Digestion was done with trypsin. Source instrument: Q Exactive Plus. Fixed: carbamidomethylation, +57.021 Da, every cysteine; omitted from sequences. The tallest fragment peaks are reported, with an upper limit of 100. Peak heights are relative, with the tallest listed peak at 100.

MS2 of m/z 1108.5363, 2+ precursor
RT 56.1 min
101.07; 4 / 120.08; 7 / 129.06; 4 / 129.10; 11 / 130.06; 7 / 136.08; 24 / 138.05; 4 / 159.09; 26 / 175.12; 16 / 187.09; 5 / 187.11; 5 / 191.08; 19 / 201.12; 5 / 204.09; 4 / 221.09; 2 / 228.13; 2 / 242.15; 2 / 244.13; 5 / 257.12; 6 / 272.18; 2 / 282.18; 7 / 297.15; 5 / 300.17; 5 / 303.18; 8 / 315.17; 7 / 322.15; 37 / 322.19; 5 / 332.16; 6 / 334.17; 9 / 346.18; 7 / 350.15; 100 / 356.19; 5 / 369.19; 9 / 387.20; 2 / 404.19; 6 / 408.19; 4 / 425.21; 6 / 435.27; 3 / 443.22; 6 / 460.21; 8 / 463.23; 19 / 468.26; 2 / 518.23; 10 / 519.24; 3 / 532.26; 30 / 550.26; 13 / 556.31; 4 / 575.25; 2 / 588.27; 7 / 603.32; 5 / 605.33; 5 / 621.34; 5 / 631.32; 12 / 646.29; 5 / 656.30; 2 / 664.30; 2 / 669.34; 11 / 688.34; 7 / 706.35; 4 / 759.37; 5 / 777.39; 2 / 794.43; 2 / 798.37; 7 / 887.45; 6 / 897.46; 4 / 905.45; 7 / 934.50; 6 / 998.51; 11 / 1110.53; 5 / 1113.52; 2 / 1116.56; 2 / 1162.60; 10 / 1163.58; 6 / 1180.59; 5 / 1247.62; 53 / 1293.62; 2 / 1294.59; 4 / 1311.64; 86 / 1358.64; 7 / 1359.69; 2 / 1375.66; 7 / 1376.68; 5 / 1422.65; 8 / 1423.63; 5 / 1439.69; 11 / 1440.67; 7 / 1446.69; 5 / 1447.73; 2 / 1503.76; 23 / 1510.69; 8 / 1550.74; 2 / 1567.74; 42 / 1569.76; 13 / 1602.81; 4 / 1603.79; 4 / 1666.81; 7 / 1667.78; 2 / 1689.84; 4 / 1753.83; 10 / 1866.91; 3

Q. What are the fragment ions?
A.
101.07,Q immonium
120.08,F immonium
129.06,GA internal
136.08,Y immonium
159.09,W immonium
175.12,y(1)+
187.11,SV internal
201.12,LS internal
244.13,SVG internal
272.18,WL-CO internal
300.17,WL internal
315.17,SVGA internal
322.15,a(2)+
322.19,y(2)+
350.15,b(2)+
356.19,VGAQ internal
435.27,y(3)+
463.23,b(3)+
532.26,b(4)-H2O+
550.26,b(4)+
631.32,b(5)-H2O+
656.30,y(11)++
669.34,y(5)+
688.34,b(6)-H2O+
706.35,b(6)+
759.37,b(7)-H2O+
777.39,b(7)+
798.37,y(6)+
887.45,b(8)-H2O+
897.46,y(7)+
905.45,b(8)+
934.50,y(8)-CH4SO+
998.51,y(8)+
1113.52,y(9)+
1247.62,y(11)-CH4SO+
1293.62,y(11)-H2O+
1294.59,y(11)-NH3+
1311.64,y(11)+
1422.65,y(12)-NH3+
1439.69,y(12)+
1510.69,y(13)+
1550.74,y(14)-NH3+
1567.74,y(14)+
1602.81,y(15)-CH4SO+
1666.81,y(15)+
1689.84,y(16)-CH4SO+
1753.83,y(16)+
1866.91,y(17)+

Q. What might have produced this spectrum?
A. YWLSVGAQPTDTVESM(+15.99)LFR (confidence 99%)

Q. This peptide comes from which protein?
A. Small ribosomal subunit protein bS16cy (RPS16-1, O65686), residues 61 to 79; number of other genes with the same peptide: 1.

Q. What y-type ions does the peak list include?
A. y1, y2, y3, y5, y6, y7, y8, y9, y11, y12, y13, y14, y15, y16 and y17.